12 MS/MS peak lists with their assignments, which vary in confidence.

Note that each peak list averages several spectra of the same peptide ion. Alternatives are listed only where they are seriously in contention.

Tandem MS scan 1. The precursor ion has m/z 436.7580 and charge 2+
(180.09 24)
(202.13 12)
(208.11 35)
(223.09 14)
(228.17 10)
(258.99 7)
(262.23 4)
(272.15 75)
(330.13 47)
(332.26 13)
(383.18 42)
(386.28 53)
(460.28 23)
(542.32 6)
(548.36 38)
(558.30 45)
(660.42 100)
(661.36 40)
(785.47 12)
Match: LVEAEALK [fairly high, 90%]
Identified fragments: [(460.28, "y(4)"), (660.42, "y(6)"), (542.32, "b(5)"), (661.36, "y(6) isotope")]

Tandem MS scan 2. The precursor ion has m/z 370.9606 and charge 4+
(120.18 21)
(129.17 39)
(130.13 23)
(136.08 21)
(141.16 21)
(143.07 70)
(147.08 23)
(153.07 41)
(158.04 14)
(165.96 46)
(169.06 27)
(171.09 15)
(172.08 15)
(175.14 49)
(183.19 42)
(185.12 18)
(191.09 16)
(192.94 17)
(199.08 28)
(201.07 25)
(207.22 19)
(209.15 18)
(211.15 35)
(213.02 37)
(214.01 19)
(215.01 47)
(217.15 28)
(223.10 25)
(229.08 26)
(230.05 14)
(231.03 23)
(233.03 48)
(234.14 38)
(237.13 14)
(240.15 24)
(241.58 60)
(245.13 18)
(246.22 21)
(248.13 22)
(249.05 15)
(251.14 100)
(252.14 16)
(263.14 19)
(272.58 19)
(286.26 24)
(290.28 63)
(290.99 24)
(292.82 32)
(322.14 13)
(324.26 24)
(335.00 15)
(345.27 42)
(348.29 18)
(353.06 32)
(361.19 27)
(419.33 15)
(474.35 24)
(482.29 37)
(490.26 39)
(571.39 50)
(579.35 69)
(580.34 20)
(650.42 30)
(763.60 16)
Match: LHPAAPMLAPHVAR [high, 99%]
Identified fragments: [(175.14, "y(1)"), (246.22, "y(2)"), (345.27, "y(3)"), (482.29, "y(4)"), (579.35, "y(5)"), (290.28, "y(5)++"), (650.42, "y(6)"), (763.60, "y(7)"), (251.14, "b(2)"), (348.29, "b(3)"), (419.33, "b(4)"), (490.26, "b(5)"), (223.10, "a(2)"), (580.34, "y(5) isotope")]

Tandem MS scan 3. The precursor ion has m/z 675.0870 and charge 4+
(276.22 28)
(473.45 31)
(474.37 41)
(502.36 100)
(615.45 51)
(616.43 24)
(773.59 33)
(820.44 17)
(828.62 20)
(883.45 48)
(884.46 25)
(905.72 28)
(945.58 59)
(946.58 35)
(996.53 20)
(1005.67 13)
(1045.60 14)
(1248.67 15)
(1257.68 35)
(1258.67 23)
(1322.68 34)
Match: PGPHLITGN(deam)GVGFKPDILDM(ox)DVMEK [low, 55%] / PGPHLITGN(deam)GVGFKPDILDMDVM(ox)EK [very low, 30%]
Identified fragments (first sequence): [(276.22, "y(2)"), (883.45, "y(7)"), (996.53, "y(8)"), (905.72, "y(16)++"), (502.36, "b(5)"), (615.45, "b(6)"), (773.59, "b(8)"), (945.58, "b(10)"), (473.45, "b(10)++"), (1248.67, "b(13)"), (474.37, "a(5)"), (616.43, "b(6) isotope"), (884.46, "y(7) isotope"), (946.58, "b(10) isotope")]

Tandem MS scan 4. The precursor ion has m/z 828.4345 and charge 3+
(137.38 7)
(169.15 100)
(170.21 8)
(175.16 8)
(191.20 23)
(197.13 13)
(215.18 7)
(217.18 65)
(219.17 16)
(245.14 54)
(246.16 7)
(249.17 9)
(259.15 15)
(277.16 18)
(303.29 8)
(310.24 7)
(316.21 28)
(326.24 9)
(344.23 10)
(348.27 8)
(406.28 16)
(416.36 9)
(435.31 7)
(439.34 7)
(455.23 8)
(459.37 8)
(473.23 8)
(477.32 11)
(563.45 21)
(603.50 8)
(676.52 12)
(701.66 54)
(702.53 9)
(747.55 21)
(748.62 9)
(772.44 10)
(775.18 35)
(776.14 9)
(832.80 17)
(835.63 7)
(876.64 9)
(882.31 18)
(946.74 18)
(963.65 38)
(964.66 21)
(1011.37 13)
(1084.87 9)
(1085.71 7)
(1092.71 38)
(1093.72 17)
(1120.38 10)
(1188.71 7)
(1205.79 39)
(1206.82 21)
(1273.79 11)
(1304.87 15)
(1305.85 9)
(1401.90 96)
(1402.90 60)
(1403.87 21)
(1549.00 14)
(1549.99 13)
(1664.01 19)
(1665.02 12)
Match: LMAFEEVDFPVLESEALFIRK [high, 99%]
Identified fragments: [(303.29, "y(2)"), (416.36, "y(3)"), (563.45, "y(4)"), (676.52, "y(5)"), (747.55, "y(6)"), (876.64, "y(7)"), (963.65, "y(8)"), (1092.71, "y(9)"), (1205.79, "y(10)"), (603.50, "y(10)++"), (1304.87, "y(11)"), (1401.90, "y(12)"), (701.66, "y(12)++"), (1549.00, "y(13)"), (775.18, "y(13)++"), (1664.01, "y(14)"), (832.80, "y(14)++"), (882.31, "y(15)++"), (946.74, "y(16)++"), (1011.37, "y(17)++"), (1084.87, "y(18)++"), (1120.38, "y(19)++"), (245.14, "b(2)"), (316.21, "b(3)"), (1188.71, "y(10)-NH3"), (217.18, "a(2)"), (435.31, "a(4)"), (748.62, "y(6) isotope"), (964.66, "y(8) isotope"), (1093.72, "y(9) isotope"), (1206.82, "y(10) isotope"), (1305.85, "y(11) isotope"), (1402.90, "y(12) isotope"), (1549.99, "y(13) isotope"), (1665.02, "y(14) isotope")]

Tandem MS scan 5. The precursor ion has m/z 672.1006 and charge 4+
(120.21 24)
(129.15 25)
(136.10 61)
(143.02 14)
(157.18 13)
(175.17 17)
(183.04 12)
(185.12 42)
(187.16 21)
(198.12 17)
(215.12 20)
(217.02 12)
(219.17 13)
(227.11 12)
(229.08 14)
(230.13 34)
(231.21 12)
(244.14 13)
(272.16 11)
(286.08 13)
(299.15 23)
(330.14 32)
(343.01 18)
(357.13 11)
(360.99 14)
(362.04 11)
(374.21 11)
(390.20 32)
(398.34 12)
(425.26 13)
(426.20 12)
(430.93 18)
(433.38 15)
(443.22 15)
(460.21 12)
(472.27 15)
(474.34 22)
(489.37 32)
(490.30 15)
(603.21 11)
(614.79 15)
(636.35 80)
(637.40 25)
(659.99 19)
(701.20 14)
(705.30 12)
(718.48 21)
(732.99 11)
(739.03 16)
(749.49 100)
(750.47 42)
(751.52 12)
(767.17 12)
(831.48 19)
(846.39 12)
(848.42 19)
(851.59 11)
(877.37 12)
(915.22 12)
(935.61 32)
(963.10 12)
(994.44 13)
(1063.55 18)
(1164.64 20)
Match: LDTLC(cam)DLYETLAITQSVIFVNTR [high, 99%]
Identified fragments: [(175.17, "y(1)"), (390.20, "y(3)"), (489.37, "y(4)"), (636.35, "y(5)"), (749.49, "y(6)"), (848.42, "y(7)"), (935.61, "y(8)"), (1063.55, "y(9)"), (1164.64, "y(10)"), (846.39, "y(15)++"), (229.08, "b(2)"), (330.14, "b(3)"), (443.22, "b(4)"), (603.21, "b(5)"), (718.48, "b(6)"), (994.44, "b(8)"), (705.30, "b(12)++"), (157.18, "y(1)-H2O"), (472.27, "y(4)-NH3"), (831.48, "b(7) or y(7)-NH3"), (120.21, "immonium F"), (136.10, "immonium Y"), (637.40, "y(5) isotope"), (750.47, "y(6) isotope")]

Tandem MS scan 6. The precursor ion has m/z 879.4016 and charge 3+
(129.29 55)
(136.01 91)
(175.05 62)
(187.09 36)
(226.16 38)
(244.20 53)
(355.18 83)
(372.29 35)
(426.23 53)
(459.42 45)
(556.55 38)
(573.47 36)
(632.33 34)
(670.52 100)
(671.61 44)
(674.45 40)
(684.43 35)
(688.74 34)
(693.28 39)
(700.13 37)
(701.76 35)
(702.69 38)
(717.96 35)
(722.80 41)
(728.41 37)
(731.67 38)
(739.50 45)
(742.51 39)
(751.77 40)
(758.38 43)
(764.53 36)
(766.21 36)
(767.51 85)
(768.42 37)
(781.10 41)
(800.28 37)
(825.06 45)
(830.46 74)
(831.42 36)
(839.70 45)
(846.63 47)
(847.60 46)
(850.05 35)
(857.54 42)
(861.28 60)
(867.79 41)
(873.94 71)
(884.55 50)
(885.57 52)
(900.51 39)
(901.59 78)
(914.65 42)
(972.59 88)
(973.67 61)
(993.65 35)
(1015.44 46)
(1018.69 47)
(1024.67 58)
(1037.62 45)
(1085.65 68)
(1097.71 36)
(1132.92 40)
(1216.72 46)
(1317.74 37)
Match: QDQAM(ox)TEAYQHTMIAAC(cam)PVAEVR [fairly high, 95%]
Identified fragments: [(573.47, "y(5)"), (670.52, "y(6)"), (830.46, "y(7)"), (901.59, "y(8)"), (972.59, "y(9)"), (1085.65, "y(10)"), (1216.72, "y(11)"), (1317.74, "y(12)"), (1097.71, "y(19)++"), (244.20, "b(2)"), (372.29, "b(3)"), (671.61, "y(6) isotope"), (831.42, "y(7) isotope")]

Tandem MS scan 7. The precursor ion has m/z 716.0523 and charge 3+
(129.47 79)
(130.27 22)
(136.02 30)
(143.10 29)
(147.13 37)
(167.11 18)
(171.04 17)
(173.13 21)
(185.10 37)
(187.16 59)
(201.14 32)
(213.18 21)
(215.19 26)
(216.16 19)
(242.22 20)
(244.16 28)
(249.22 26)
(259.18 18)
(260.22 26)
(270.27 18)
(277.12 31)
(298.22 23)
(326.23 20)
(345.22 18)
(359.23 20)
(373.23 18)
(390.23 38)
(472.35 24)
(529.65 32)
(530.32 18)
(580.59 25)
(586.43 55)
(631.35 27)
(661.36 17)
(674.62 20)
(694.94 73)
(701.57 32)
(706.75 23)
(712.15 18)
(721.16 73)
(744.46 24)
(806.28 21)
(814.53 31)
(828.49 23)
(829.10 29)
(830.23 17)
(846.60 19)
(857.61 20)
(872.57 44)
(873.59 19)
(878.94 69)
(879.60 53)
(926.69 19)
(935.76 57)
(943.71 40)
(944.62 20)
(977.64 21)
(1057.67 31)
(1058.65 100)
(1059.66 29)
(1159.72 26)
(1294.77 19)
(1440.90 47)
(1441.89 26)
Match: M(ox)EITSKPTALDEIDRAVLK [high, 99%]
Identified fragments: [(147.13, "y(1)"), (260.22, "y(2)"), (359.23, "y(3)"), (586.43, "y(5)"), (701.57, "y(6)"), (814.53, "y(7)"), (943.71, "y(8)"), (472.35, "y(8)++"), (1058.65, "y(9)"), (529.65, "y(9)++"), (1440.90, "y(13)"), (721.16, "y(13)++"), (828.49, "y(15)++"), (878.94, "y(16)++"), (935.76, "y(17)++"), (277.12, "b(2)"), (390.23, "b(3)"), (242.22, "y(2)-H2O"), (712.15, "y(13)-H2O++"), (259.18, "b(2)-H2O"), (249.22, "a(2)"), (926.69, "y(17)-H2O++ or y(8)-NH3"), (944.62, "y(8) isotope"), (1059.66, "y(9) isotope"), (1441.89, "y(13) isotope")]

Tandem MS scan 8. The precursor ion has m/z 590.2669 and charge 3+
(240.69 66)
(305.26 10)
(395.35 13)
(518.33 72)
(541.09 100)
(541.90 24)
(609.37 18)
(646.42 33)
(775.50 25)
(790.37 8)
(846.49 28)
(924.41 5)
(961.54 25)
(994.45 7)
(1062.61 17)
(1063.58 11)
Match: RASS(ph)PQTDAEQGGGSLK [medium, 70%] / RAS(ph)SPQTDAEQGGGSLK [very low, 20%]
Identified fragments (first sequence): [(518.33, "y(6)"), (646.42, "y(7)"), (775.50, "y(8)"), (846.49, "y(9)"), (961.54, "y(10)"), (1062.61, "y(11)"), (994.45, "b(9)"), (609.37, "b(6)-H3PO4"), (305.26, "b(6)-H3PO4++"), (790.37, "b(7)-H2O"), (1063.58, "y(11) isotope")]

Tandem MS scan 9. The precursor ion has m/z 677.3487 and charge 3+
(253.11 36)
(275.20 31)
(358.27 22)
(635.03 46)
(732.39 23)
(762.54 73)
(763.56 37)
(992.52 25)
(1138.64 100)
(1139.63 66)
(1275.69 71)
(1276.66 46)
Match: LYILDHHDNFMPFLVR [low, 60%]
Identified fragments: [(762.54, "y(6)"), (1138.64, "y(9)"), (1275.69, "y(10)"), (635.03, "b(10)++"), (763.56, "y(6) isotope"), (1139.63, "y(9) isotope"), (1276.66, "y(10) isotope")]

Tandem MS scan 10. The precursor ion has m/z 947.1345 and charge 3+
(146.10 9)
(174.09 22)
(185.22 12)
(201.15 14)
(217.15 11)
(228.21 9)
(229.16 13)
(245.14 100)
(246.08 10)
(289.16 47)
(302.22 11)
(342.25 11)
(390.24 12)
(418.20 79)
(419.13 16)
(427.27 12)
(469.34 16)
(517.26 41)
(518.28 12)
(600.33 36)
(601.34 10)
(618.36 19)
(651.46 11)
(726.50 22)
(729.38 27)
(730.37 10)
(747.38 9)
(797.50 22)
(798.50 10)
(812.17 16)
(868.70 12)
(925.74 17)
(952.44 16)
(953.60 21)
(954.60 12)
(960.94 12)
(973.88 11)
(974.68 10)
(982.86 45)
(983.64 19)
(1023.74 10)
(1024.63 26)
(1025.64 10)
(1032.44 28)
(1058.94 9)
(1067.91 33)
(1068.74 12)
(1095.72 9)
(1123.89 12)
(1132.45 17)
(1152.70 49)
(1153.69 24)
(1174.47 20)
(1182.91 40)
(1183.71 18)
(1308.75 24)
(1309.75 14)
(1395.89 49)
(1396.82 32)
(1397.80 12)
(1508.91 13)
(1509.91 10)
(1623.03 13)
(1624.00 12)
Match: MDEVTEAVN(deam)NLNISGVGAAGVAGAEGHKK [low, 55%] / MDEVTEAVNNLN(deam)ISGVGAAGVAGAEGHKK [very low, 25%] / MDEVTEAVNN(deam)LNISGVGAAGVAGAEGHKK [very low, 20%]
Identified fragments (first sequence): [(469.34, "y(4)"), (726.50, "y(7)"), (797.50, "y(8)"), (953.60, "y(10)"), (1024.63, "y(11)"), (1095.72, "y(12)"), (1152.70, "y(13)"), (418.20, "y(14)+++"), (1308.75, "y(15)"), (1395.89, "y(16)"), (1508.91, "y(17)"), (1623.03, "y(18)"), (812.17, "y(18)++"), (868.70, "y(19)++"), (925.74, "y(20)++"), (982.86, "y(21)++"), (1067.91, "y(23)++"), (1182.91, "y(25)++"), (651.46, "y(6)-H2O"), (1023.74, "y(22)-H2O++"), (1123.89, "y(24)-H2O++"), (229.16, "b(2)-H2O"), (798.50, "y(8) isotope"), (954.60, "y(10) isotope"), (1025.64, "y(11) isotope"), (1153.69, "y(13) isotope"), (1309.75, "y(15) isotope"), (1396.82, "y(16) isotope"), (1509.91, "y(17) isotope"), (1624.00, "y(18) isotope")]

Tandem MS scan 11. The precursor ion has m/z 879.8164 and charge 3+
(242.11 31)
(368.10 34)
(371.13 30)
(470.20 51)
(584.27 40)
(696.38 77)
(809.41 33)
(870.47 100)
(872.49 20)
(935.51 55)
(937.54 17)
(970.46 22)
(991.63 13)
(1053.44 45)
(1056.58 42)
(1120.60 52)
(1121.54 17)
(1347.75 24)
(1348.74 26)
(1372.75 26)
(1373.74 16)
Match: PGDTVLIIEDLVTSGASVLETAAPLR [fairly high, 90%]
Identified fragments: [(870.47, "y(8)"), (1056.58, "y(10)"), (1372.75, "y(14)"), (371.13, "b(4)"), (470.20, "b(5)"), (696.38, "b(7)"), (809.41, "b(8)"), (1053.44, "b(10)"), (1348.74, "b(13)-H2O"), (242.11, "a(3)"), (1373.74, "y(14) isotope")]

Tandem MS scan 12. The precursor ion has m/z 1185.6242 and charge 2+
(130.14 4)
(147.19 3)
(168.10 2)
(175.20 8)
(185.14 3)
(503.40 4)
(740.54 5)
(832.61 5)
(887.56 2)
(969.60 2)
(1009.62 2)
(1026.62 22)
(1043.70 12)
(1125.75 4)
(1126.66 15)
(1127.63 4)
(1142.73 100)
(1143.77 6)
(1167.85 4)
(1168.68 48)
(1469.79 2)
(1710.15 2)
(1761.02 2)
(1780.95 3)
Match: RAGADVAVASVEPGATSVAASWGIK [fairly high, 90%]
Identified fragments: [(147.19, "y(1)"), (503.40, "y(4)"), (1043.70, "y(22)++"), (740.54, "b(8)"), (1126.66, "b(12)"), (1780.95, "b(20)"), (130.14, "y(1)-NH3"), (969.60, "a(11)"), (1127.63, "b(12) isotope")]

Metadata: Material from Zea mays was analysed. Fragmentation was carried out by HCD. Expect fragment mass errors of up to 0.5 m/z.